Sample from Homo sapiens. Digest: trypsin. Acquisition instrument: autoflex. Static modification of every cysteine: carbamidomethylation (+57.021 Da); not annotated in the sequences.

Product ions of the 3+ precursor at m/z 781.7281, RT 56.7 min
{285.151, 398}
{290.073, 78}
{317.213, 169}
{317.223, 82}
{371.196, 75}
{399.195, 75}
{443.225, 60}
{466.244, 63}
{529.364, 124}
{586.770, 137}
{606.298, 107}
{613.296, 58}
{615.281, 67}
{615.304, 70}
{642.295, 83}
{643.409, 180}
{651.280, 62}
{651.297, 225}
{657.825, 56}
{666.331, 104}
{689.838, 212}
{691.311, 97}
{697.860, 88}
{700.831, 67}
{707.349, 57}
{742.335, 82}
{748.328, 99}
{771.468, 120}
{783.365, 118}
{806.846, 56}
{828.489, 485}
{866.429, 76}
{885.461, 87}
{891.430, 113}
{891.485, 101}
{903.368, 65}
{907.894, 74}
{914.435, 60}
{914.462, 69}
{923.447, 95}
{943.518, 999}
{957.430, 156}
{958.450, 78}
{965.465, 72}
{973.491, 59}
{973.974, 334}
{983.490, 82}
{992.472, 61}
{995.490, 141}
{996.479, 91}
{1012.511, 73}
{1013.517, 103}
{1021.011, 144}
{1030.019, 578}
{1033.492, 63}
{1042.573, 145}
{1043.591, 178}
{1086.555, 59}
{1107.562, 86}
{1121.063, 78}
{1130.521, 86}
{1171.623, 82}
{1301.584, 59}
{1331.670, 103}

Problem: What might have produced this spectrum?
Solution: NGLLTNHYVCEVDGQNVIGLK
Assignment confidence: secure, 99%

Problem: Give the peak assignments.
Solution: y3 (317.223); y5 (529.364); y6 (643.409); y7 (771.468); y8 (828.489); y9 (943.518); y10 (1042.573); y11 (1171.623); y12 (1331.670); y12++ (666.331); y18++ (1030.019); y19++ (1086.555); b3 (285.151); b9 (1012.511); b10++ (586.770); b11 (1301.584); b11++ (651.297); b12++ (700.831); b16++ (907.894); b17++ (957.430); y12-NH3++ (657.825); y13-NH3++ (707.349); y16-NH3++ (914.435); y18-H2O++ (1021.011); b9-NH3 (995.490); b11-H2O++ (642.295); b19-H2O++ (1033.492); int(GQNV) (399.195)

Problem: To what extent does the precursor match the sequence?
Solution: The expected m/z is 781.7302, making the error -2.7 ppm.

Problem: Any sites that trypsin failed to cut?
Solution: No missed cleavages.

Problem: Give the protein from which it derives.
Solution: Syntenin-2 (SDCBP2, Q9H190), residues 224 to 244.